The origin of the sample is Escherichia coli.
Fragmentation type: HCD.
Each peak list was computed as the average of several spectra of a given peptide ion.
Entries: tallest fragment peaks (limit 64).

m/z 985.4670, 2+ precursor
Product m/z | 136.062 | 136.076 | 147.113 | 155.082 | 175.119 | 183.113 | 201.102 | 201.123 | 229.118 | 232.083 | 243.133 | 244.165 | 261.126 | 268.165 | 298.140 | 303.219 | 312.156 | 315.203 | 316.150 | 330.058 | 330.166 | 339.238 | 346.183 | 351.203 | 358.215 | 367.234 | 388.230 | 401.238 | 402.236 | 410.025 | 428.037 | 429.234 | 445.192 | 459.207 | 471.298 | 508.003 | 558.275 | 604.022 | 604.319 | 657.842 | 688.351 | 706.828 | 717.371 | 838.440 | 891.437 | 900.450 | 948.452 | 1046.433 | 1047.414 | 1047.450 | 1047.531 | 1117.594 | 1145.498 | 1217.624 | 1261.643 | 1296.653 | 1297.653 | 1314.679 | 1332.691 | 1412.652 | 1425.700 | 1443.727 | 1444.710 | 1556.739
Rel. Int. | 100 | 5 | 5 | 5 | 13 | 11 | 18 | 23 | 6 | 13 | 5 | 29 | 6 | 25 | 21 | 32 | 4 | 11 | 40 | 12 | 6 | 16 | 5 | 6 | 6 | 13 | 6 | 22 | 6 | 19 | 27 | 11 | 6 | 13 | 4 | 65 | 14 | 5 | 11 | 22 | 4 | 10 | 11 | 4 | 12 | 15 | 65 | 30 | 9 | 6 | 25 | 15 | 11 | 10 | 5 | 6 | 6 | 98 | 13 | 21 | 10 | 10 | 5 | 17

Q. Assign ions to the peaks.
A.
* 175.119 = y1
* 388.230 = y3
* 1046.433 = y9
* 1145.498 = y10
* 1412.652 = y13
* 706.828 = y13²⁺
* 201.123 = b2
* 316.150 = b3
* 429.234 = b4
* 558.275 = b5
* 604.319 = y5-H3PO4
* 891.437 = y8-H3PO4
* 948.452 = y9-H3PO4
* 1217.624 = y12-H3PO4
* 1314.679 = y13-H3PO4
* 657.842 = y13-H3PO4²⁺
* 1443.727 = y14-H3PO4
* 183.113 = b2-H2O
* 298.140 = b3-H2O
* 401.238 = a4
* 155.082 = PG internal
* 229.118 = DI internal
* 243.133 = IE internal
* 268.165 = PGL internal
* 312.156 = TDI-H2O internal
* 330.166 = TDI internal
* 367.234 = PGLV internal
* 459.207 = TDIE internal
* 402.236 = a4 13C
* 1047.450 = y9 13C
* 1444.710 = y14-H3PO4 13C

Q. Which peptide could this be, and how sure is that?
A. VTDIEPGLVGGTEFS(ph)NVR (95%); else VTDIEPGLVGGT(ph)EFSNVR (5%)

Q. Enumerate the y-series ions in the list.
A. y1, y3, y9, y10 and y13.

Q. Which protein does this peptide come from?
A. NADP-dependent 3-hydroxy acid dehydrogenase YdfG (ydfG, P39831), residues 172 to 189.